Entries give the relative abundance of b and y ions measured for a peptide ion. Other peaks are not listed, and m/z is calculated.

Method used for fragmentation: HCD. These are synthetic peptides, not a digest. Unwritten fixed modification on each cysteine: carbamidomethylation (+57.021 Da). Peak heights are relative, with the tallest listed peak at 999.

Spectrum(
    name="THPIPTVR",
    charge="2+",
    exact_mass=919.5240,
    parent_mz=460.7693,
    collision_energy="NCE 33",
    mz=np.array([175.1190, 239.1139, 274.1874, 336.1666, 410.2454, 449.2507, 472.2878, 585.3719, 682.4246]),
    abundance=np.array([86, 496, 8, 13, 39, 6, 118, 22, 999]),
    annotation=["y1+", "b2+", "y2+", "b3+", "y7++", "b4+", "y4+", "y5+", "y6+"]
)

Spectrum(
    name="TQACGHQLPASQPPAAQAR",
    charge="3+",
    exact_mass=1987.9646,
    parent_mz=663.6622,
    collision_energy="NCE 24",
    mz=np.array([230.1135, 301.1506, 307.1745, 355.7008, 392.1638, 445.2518, 448.7058, 463.2462, 497.2322, 516.2889, 532.7507, 547.2911, 576.2667, 613.3416, 640.2960, 688.8224, 710.3944, 783.3203, 808.3859, 838.4530, 844.9179, 872.4152, 880.4365, 896.4043, 925.4850, 1064.4941, 1093.5748, 1151.5262, 1279.5848]),
    abundance=np.array([125, 26, 38, 892, 14, 12, 49, 11, 53, 21, 133, 136, 125, 265, 216, 66, 999, 30, 23, 29, 21, 30, 102, 262, 37, 64, 32, 44, 172]),
    annotation=["b2+", "b3+", "y6++", "y7++", "b7++", "y4+", "b8++", "y9++", "b9++", "y5+", "b10++", "y11++", "b11++", "y6+", "b12++", "b13++", "y7+", "b7+", "b16++", "y8+", "y16++", "b17++", "y17++", "b8+", "y9+", "b10+", "y11+", "b11+", "b12+"]
)

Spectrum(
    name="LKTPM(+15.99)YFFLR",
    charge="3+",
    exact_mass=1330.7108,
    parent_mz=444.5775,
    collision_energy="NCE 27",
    mz=np.array([175.1190, 220.6470, 242.1863, 288.2030, 294.1647, 343.2340, 375.6964, 435.2714, 440.2867, 495.2493, 545.7731, 582.3398, 587.3221, 609.8206, 745.4032, 750.3855, 989.4913]),
    abundance=np.array([225, 36, 107, 166, 106, 33, 32, 999, 65, 364, 125, 638, 151, 492, 496, 105, 110]),
    annotation=["y1+", "b4++", "b2+", "y2+", "b5++", "b3+", "b6++", "y3+", "b4+", "y7++", "y8++", "y4+", "b5+", "y9++", "y5+", "b6+", "y7+"]
)

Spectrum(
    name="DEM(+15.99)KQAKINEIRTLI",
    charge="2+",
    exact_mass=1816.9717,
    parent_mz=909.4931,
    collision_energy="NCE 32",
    mz=np.array([245.0768, 392.1122, 502.3347, 520.2072, 615.4188, 648.2657, 649.8932, 713.9407, 719.3029, 736.8799, 744.4614, 787.4584, 843.9458, 851.9797, 858.5043, 971.5884, 1099.6833, 1170.7205, 1298.7791]),
    abundance=np.array([244, 394, 183, 170, 557, 181, 160, 341, 221, 158, 209, 196, 517, 282, 946, 685, 614, 999, 517]),
    annotation=["b2+", "b3+", "y4+", "b4+", "y5+", "b5+", "y11++", "y12++", "b6+", "b12++", "y6+", "y13++", "b14++", "y14++", "y7+", "y8+", "y9+", "y10+", "y11+"]
)

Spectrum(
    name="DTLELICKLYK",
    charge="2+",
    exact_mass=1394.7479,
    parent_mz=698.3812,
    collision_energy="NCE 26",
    mz=np.array([147.1128, 217.0819, 310.1761, 330.1660, 423.2602, 459.2086, 469.2806, 487.2548, 533.8019, 551.3552, 572.2926, 590.3439, 640.8678, 685.3767, 711.3858, 824.4698, 845.4073, 937.5540, 973.5023, 1066.5966, 1086.5863, 1179.6805, 1249.6497]),
    abundance=np.array([418, 389, 487, 272, 169, 761, 119, 83, 288, 109, 418, 940, 428, 223, 827, 986, 73, 999, 101, 723, 491, 229, 279]),
    annotation=["y1+", "b2+", "y2+", "b3+", "y3+", "b4+", "y7++", "b8++", "y8++", "y4+", "b5+", "y9++", "y10++", "b6+", "y5+", "y6+", "b7+", "y7+", "b8+", "y8+", "b9+", "y9+", "b10+"]
)

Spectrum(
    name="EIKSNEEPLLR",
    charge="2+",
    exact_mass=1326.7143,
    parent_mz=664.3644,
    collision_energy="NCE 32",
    mz=np.array([175.1190, 243.1339, 288.2030, 371.2289, 401.2871, 458.2609, 498.3398, 543.3011, 572.3038, 599.8431, 627.3824, 701.3464, 756.4250, 830.3890, 870.4680, 957.5000, 1040.5259, 1085.5950, 1153.6100, 1198.6790]),
    abundance=np.array([158, 34, 39, 22, 17, 45, 491, 724, 12, 91, 230, 11, 177, 10, 310, 999, 3, 229, 4, 3]),
    annotation=["y1+", "b2+", "y2+", "b3+", "y3+", "b4+", "y4+", "y9++", "b5+", "y10++", "y5+", "b6+", "y6+", "b7+", "y7+", "y8+", "b9+", "y9+", "b10+", "y10+"]
)

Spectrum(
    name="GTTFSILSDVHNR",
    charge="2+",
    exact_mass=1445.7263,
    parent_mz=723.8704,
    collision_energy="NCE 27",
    mz=np.array([159.0764, 175.1190, 260.1241, 289.1619, 364.1777, 407.1925, 420.7198, 426.2208, 477.2618, 494.2245, 520.7778, 525.2892, 594.3120, 607.3086, 640.3162, 644.8359, 695.3597, 720.3926, 727.3482, 807.4247, 840.4323, 922.4517, 953.5163, 1021.5201, 1040.5483, 1158.5790, 1187.6167, 1272.6219, 1288.6644]),
    abundance=np.array([26, 41, 32, 120, 9, 69, 21, 164, 31, 58, 107, 186, 216, 69, 223, 190, 27, 28, 760, 13, 999, 11, 337, 16, 585, 35, 147, 19, 26]),
    annotation=["b2+", "y1+", "b3+", "y2+", "y6++", "b4+", "y7++", "y3+", "y8++", "b5+", "y9++", "y4+", "y10++", "b6+", "y5+", "y11++", "y12++", "b7+", "y6+", "b8+", "y7+", "b9+", "y8+", "b10+", "y9+", "b11+", "y10+", "b12+", "y11+"]
)